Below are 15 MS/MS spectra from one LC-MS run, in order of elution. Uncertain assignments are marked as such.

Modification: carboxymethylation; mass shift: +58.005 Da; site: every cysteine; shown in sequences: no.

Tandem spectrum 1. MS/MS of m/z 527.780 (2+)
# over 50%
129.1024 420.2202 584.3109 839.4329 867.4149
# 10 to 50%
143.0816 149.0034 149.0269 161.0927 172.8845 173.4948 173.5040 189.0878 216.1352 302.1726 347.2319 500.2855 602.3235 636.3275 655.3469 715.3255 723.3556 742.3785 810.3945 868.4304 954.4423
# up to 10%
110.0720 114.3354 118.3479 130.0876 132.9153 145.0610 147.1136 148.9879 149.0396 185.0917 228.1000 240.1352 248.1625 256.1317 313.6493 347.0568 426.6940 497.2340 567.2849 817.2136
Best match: SKPSAPPNEK (confidence 95%)
Organism: Homo sapiens
Measured neutral mass: 1053.545 Da
Assigned peaks:
- y1, 147.1136
- y5, 584.3109
- y6, 655.3469
- y7, 742.3785
- y8, 839.4329
- y8++, 420.2202
- b2, 216.1352
- y1-H2O, 129.1024
- y1-NH3, 130.0876
- y5-NH3, 567.2849
- internal PSA, 256.1317

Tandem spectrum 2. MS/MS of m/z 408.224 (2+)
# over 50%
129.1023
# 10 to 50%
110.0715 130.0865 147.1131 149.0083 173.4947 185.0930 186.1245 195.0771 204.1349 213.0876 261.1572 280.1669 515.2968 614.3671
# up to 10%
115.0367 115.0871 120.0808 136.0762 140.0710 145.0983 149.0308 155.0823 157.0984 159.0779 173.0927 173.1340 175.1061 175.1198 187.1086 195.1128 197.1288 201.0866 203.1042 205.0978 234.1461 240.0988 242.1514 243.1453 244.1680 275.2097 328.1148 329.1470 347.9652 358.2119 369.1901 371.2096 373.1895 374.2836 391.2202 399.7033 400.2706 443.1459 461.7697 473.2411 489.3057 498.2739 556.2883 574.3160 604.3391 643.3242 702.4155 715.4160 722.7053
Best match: none found
Measured neutral mass: 814.433 Da

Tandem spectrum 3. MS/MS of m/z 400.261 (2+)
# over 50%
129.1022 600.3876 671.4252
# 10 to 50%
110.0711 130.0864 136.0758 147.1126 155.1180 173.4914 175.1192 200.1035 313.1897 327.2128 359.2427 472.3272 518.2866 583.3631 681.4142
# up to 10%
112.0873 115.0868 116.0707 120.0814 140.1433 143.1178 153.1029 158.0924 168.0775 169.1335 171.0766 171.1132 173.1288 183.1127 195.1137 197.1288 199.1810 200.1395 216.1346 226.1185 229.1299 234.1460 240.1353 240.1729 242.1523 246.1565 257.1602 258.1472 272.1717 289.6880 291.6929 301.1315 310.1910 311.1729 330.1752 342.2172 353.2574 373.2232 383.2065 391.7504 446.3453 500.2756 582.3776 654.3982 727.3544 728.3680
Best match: KAQLLAR (confidence 98%)
Organism: Homo sapiens
Measured neutral mass: 798.507 Da
Assigned peaks:
- y1, 175.1192
- y2, 246.1565
- y3, 359.2427
- y4, 472.3272
- y5, 600.3876
- y6, 671.4252
- b2, 200.1395
- y1-NH3, 158.0924
- y2-NH3, 229.1299
- y3-NH3, 342.2172
- y5-NH3, 583.3631
- y6-NH3, 654.3982
- b2-NH3, 183.1127
- b3-H2O, 310.1910
- b3-NH3, 311.1729
- prec-NH3++, 391.7504
- internal AQ, 200.1035
- internal QL, 242.1523
- internal AQL, 313.1897
- R-NH3 immonium, 112.0873

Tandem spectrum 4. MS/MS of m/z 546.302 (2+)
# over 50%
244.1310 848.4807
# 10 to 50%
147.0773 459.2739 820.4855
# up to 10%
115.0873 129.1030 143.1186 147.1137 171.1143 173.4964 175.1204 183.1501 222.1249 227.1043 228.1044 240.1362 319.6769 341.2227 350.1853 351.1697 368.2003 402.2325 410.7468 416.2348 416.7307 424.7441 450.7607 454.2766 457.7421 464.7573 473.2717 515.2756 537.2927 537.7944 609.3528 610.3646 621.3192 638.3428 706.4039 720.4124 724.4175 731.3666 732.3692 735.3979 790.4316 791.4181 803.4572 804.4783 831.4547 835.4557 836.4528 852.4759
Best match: unknown
Measured neutral mass: 1090.589 Da

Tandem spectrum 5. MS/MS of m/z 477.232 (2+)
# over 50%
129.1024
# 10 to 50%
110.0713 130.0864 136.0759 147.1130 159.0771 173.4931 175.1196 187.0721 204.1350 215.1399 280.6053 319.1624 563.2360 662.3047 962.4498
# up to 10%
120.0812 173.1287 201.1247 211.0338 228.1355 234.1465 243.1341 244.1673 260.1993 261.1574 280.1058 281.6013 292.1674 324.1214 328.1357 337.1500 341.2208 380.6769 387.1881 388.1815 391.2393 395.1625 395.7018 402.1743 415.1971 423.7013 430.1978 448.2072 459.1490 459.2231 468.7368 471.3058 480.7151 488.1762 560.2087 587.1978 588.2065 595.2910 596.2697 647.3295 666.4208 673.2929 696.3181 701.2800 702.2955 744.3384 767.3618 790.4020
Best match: no reliable match
Measured neutral mass: 952.449 Da

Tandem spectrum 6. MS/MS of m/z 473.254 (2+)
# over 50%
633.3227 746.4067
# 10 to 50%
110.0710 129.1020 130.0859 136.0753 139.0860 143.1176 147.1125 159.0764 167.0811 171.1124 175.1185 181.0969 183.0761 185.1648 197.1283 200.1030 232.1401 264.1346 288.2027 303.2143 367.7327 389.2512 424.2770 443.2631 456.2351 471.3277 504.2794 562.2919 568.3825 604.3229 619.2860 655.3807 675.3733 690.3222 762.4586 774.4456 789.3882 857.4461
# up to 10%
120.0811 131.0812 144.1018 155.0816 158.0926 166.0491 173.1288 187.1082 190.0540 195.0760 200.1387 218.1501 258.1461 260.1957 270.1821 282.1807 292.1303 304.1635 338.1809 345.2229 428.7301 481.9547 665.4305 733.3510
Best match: AQIEDTLR (confidence 95%)
Organism: Homo sapiens
Measured neutral mass: 944.493 Da
Assigned peaks:
- y1, 175.1185
- y2, 288.2027
- y3, 389.2512
- y4, 504.2794
- y5, 633.3227
- y6, 746.4067
- b2, 200.1030
- y1-NH3, 158.0926
- y7-NH3, 857.4461
- y7-H2O++, 428.7301
- b2-NH3, 183.0761
Another precursor seems to contribute: SAVAWEER/2 at m/z 474.23, with b2 159.0764, b3 258.1461, y2 304.1635, y4 619.2860, y5 690.3222, y6 789.3882

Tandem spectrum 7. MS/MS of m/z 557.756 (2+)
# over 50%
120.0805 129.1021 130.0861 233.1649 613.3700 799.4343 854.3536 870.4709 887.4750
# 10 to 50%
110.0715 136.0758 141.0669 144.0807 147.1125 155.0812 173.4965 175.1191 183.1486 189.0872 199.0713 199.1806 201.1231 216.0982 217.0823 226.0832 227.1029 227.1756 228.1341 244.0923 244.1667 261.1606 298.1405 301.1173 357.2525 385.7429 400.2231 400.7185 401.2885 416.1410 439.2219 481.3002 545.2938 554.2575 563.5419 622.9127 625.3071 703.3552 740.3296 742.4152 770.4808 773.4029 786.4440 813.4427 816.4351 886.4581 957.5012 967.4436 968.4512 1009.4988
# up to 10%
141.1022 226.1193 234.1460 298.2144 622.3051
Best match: no reliable match
Measured neutral mass: 1113.497 Da

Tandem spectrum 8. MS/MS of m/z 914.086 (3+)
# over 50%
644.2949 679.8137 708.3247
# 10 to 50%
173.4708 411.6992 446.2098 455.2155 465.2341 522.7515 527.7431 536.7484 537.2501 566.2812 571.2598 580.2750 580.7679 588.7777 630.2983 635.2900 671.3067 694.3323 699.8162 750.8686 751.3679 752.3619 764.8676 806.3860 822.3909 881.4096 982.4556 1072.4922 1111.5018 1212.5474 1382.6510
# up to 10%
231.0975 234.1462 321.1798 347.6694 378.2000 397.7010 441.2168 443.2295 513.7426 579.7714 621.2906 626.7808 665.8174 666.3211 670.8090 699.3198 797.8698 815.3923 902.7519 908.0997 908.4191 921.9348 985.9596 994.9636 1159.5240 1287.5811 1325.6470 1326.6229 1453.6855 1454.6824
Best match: no confident match
Measured neutral mass: 2739.236 Da

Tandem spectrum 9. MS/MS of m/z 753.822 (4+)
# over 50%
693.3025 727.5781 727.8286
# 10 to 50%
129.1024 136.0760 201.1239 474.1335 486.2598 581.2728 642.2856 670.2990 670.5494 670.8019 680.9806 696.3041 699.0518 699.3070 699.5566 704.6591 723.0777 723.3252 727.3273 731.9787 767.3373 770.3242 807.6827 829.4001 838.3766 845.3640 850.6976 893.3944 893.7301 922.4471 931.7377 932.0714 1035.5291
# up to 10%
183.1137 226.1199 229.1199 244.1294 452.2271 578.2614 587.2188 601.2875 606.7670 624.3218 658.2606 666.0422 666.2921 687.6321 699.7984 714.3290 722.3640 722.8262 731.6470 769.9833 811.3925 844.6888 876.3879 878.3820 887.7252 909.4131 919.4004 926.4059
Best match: no peptide assigned
Measured neutral mass: 3011.259 Da

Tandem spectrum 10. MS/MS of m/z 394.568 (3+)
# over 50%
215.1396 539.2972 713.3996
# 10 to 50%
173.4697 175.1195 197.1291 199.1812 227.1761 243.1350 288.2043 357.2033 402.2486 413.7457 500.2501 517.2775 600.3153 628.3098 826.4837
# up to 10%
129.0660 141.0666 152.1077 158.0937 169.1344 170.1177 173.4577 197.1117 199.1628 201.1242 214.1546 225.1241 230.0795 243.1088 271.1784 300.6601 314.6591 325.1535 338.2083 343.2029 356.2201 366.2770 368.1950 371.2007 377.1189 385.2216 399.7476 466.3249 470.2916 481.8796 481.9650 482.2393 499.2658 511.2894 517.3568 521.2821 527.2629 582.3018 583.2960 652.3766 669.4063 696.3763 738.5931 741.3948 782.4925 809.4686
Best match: no confident match
Measured neutral mass: 1180.682 Da

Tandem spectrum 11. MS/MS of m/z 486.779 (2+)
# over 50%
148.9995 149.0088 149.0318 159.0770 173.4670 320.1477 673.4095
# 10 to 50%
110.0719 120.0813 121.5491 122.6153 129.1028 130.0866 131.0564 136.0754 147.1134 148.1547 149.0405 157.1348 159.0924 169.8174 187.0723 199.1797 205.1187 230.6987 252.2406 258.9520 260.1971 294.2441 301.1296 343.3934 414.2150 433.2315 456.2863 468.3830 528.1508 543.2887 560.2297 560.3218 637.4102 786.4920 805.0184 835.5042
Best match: DALLNWLK (confidence 85%) / none of these (confidence 15%)
Measured neutral mass: 971.543 Da
Assigned peaks:
- y1, 147.1134
- y2, 260.1971
- y4, 560.3218
- y5, 673.4095
- y6, 786.4920
- b2, 187.0723
- y1-H2O, 129.1028
- y1-NH3, 130.0866
- a2, 159.0770
- internal LNW, 414.2150
- W immonium, 159.0924

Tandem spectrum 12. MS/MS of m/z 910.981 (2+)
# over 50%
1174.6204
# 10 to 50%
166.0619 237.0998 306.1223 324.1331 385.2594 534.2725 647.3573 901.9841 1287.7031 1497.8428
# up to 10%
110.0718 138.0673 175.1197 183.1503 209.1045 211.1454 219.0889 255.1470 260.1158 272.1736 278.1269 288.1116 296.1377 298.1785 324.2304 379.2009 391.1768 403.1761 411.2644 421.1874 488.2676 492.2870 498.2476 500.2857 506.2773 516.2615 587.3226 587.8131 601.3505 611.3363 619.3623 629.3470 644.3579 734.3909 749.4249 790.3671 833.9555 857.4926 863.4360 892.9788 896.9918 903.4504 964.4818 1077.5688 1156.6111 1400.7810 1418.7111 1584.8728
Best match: unknown
Measured neutral mass: 1819.947 Da

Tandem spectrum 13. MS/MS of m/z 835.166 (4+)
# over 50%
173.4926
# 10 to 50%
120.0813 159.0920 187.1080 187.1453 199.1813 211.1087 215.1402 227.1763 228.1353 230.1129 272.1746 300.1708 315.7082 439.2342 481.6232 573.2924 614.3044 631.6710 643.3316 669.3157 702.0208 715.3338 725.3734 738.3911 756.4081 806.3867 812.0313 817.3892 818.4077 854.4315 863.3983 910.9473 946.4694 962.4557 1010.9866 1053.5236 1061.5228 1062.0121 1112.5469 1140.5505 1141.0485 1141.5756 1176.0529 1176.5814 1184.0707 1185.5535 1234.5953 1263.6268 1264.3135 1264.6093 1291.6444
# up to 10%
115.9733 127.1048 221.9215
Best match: unknown
Measured neutral mass: 3336.635 Da

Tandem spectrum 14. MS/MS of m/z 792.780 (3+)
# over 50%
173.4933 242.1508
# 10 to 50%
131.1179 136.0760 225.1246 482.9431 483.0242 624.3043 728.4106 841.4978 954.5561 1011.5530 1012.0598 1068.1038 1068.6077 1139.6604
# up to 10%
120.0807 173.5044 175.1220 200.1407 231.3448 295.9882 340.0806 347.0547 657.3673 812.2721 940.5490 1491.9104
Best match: no reliable match
Measured neutral mass: 2375.318 Da

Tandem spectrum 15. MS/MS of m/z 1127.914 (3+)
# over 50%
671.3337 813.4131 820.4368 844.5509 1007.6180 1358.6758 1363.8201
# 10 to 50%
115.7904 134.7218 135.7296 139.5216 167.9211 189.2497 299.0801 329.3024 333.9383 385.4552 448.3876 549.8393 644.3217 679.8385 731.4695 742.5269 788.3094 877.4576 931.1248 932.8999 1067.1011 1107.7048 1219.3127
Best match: no confident match
Measured neutral mass: 3380.720 Da

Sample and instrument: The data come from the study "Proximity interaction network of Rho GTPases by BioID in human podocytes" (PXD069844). The sample derives from Homo sapiens. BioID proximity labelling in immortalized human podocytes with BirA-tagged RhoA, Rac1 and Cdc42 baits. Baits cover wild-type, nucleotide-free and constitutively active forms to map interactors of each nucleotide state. Sample details: material: immortalized podocytes, streptavidin pulldown; treatment: BioID bait Rac1; genotype: wild type. The protein sample was treated with trypsin for digestion. Instrument = Orbitrap Fusion.